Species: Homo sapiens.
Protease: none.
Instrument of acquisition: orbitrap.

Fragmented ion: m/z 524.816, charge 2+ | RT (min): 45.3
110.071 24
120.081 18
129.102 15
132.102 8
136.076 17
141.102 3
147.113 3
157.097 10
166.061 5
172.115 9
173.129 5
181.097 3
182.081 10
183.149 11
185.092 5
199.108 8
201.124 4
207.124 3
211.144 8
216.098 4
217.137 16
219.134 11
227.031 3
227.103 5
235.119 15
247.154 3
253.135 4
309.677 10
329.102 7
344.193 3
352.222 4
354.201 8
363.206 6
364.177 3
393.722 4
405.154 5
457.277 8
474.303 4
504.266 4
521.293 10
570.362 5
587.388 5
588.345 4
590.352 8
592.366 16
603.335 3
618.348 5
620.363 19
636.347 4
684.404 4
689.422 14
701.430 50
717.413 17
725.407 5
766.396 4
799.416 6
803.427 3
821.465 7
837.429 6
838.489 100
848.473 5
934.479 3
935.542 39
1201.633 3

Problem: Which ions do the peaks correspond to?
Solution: 132.102 is y1+; 219.134 is y2+; 587.388 is y5+; 701.430 is y6+; 838.489 is y7+; 935.542 is y8+; 211.144 is b2+; 618.348 is b5+; 309.677 is b5++; 201.124 is y2-H2O+; 570.362 is y5-NH3+; 684.404 is y6-NH3+; 821.465 is y7-NH3+; 183.149 is a2+; 590.352 is a5+; 207.124 is int PH-CO; 235.119 is int PH; 521.293 is int HNRL; 717.413 is int PHNRLV; 110.071 is immonium H

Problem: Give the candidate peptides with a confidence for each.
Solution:
1. LPHNRLVSL: 98%

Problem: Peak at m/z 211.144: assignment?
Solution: The peak at m/z 211.144 is b2+: the first 2 residues (LP), charge 1+.

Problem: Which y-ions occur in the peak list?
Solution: y1, y2, y5, y6, y7 and y8.

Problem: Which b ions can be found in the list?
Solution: b2 and b5.